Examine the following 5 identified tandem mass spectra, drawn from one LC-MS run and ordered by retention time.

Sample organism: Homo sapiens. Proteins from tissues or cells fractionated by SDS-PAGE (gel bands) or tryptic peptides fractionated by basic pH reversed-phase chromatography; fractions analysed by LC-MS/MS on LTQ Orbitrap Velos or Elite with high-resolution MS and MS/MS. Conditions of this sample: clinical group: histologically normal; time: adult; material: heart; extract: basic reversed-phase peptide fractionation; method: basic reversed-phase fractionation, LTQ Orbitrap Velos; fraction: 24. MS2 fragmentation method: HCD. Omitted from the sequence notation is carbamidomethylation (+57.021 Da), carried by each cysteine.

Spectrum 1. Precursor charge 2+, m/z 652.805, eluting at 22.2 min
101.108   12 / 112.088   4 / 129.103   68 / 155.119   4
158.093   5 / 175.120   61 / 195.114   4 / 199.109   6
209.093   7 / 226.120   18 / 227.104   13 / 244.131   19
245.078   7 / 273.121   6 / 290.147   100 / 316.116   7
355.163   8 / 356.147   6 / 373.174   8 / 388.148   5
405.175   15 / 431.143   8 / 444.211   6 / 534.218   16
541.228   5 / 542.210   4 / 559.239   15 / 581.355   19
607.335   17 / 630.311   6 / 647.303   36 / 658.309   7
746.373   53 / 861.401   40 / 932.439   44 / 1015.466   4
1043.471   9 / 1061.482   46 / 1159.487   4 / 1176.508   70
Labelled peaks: 175.12 [y1], 290.15 [y2], 405.18 [y3], 534.22 [y4], 647.30 [y5], 746.37 [y6], 861.40 [y7], 932.44 [y8], 1061.48 [y9], 1176.51 [y10], 244.13 [b2], 373.17 [b3], 444.21 [b4], 559.24 [b5], 658.31 [b6], 1015.47 [b9], 158.09 [y1-NH3], 273.12 [y2-NH3], 388.15 [y3-NH3], 1043.47 [y9-H2O], 1159.49 [y10-NH3], 226.12 [b2-H2O], 227.10 [b2-NH3], 355.16 [b3-H2O], 356.15 [b3-NH3], 541.23 [b5-H2O], 542.21 [b5-NH3], 101.11 [a1], 630.31 [a6], 245.08 [DE internal], 316.12 [DEA internal], 431.14 [DEAD internal], 112.09 [imm R-NH3]
Top hit: KDEADVLEDDR [very high, 99%]
Protein's organism: Homo sapiens
Neutral mass: 1303.595 Da

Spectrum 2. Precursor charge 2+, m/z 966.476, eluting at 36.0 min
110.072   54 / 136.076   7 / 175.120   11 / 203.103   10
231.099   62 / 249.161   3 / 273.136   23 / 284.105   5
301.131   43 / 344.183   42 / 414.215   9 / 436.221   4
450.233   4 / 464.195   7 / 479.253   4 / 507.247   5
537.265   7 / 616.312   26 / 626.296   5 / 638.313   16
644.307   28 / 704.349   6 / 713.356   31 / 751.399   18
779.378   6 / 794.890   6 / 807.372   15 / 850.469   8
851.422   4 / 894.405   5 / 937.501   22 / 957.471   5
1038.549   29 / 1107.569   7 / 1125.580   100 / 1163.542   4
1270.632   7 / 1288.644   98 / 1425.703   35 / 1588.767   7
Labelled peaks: 175.12 [y1], 450.23 [y4], 537.27 [y5], 638.31 [y6], 751.40 [y7], 850.47 [y8], 937.50 [y9], 1038.55 [y10], 1125.58 [y11], 1288.64 [y12], 1425.70 [y13], 713.36 [y13++], 1588.77 [y14], 794.89 [y14++], 851.42 [y15++], 231.10 [b2], 344.18 [b3], 507.25 [b4], 644.31 [b5], 807.37 [b6], 894.41 [b7], 1107.57 [y11-H2O], 1270.63 [y12-H2O], 704.35 [y13-H2O++], 626.30 [b5-H2O], 1163.54 [b10-H2O], 203.10 [a2], 479.25 [a4], 616.31 [a5], 779.38 [a6], 957.47 [p-H2O++], 273.14 [YH-CO internal], 301.13 [YH internal], 414.22 [LYH internal], 464.20 [YHY internal], 110.07 [imm H], 136.08 [imm Y]
Top hit: TELYHYSTSVITSSSTR [very high, 99%]
Protein's organism: Homo sapiens
Neutral mass: 1930.937 Da

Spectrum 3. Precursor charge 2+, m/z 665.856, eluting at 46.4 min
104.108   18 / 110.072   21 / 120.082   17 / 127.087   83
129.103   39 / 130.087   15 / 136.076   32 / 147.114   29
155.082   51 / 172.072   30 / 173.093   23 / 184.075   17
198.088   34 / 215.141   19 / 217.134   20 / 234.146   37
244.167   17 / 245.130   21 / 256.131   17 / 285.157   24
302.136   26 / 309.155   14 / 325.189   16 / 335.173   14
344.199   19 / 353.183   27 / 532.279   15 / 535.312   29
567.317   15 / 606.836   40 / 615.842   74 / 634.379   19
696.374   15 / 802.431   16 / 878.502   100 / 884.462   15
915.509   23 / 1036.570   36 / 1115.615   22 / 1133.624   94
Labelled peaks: 147.11 [y1], 234.15 [y2], 535.31 [y5], 634.38 [y6], 878.50 [y8], 1036.57 [y10], 1133.62 [y11], 567.32 [y11++], 615.84 [y12++], 198.09 [b2], 129.10 [y1-H2O], 130.09 [y1-NH3], 1115.62 [y11-H2O], 606.84 [y12-H2O++], 127.09 [PG-CO internal], 155.08 [PG internal], 217.13 [PF-CO internal], 245.13 [PF internal], 256.13 [PGT internal], 344.20 [PFV internal], 353.18 [PPGT internal], 532.28 [PFVTS internal], 120.08 [imm F]
Top hit: (+43.01)-GPPGTPFVTSISK [very high, 99%]
Protein's organism: Homo sapiens
Neutral mass: 1329.697 Da

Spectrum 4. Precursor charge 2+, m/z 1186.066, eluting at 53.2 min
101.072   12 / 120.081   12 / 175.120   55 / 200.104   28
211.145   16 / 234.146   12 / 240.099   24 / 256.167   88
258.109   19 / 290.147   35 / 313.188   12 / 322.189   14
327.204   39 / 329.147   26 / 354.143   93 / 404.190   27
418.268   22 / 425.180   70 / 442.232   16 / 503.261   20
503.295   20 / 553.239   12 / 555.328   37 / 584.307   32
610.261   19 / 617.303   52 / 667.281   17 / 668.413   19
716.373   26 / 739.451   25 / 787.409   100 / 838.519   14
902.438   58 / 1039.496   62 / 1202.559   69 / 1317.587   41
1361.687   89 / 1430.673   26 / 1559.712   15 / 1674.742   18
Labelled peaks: 175.12 [y1], 290.15 [y2], 404.19 [y3], 503.26 [y4], 617.30 [y5], 716.37 [y6], 787.41 [y7], 902.44 [y8], 1039.50 [y9], 1202.56 [y10], 1317.59 [y11], 1430.67 [y12], 1559.71 [y13], 1674.74 [y14], 256.17 [b3], 327.20 [b4], 584.31 [b6], 200.10 [AQ internal], 240.10 [QE-H2O internal], 258.11 [QE internal], 313.19 [IAQ internal], 329.15 [AQE internal], 442.23 [IAQE internal], 101.07 [imm Q]
Top hit: AAIAQELN(+0.98)ELDYHDAVNVNDR [very high, 99%]
Protein's organism: Homo sapiens
Neutral mass: 2370.117 Da

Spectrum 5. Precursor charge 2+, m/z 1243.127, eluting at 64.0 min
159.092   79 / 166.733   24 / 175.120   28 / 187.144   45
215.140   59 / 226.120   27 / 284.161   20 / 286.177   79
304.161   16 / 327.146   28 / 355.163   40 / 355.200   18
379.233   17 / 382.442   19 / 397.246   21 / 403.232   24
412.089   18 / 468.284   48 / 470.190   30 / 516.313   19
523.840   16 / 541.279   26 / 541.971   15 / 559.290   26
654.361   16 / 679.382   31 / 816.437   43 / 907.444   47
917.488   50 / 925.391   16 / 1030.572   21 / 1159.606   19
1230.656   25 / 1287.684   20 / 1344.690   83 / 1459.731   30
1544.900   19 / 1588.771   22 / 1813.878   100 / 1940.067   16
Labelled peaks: 175.12 [y1], 304.16 [y2], 403.23 [y3], 516.31 [y4], 679.38 [y5], 816.44 [y6], 917.49 [y7], 1030.57 [y8], 1159.61 [y9], 1230.66 [y10], 1287.68 [y11], 1344.69 [y12], 1459.73 [y13], 1588.77 [y14], 1813.88 [y16], 907.44 [y16++], 215.14 [b2], 286.18 [b3], 559.29 [b5], 541.28 [b5-H2O], 654.36 [b6-H2O], 187.14 [a2], 226.12 [PQ internal], 355.16 [PQE internal], 470.19 [PQED internal], 159.09 [imm W]
Top hit: TLAWSLPQEDGGAEITHYIVER [very high, 99%]
Protein's organism: Homo sapiens
Neutral mass: 2484.239 Da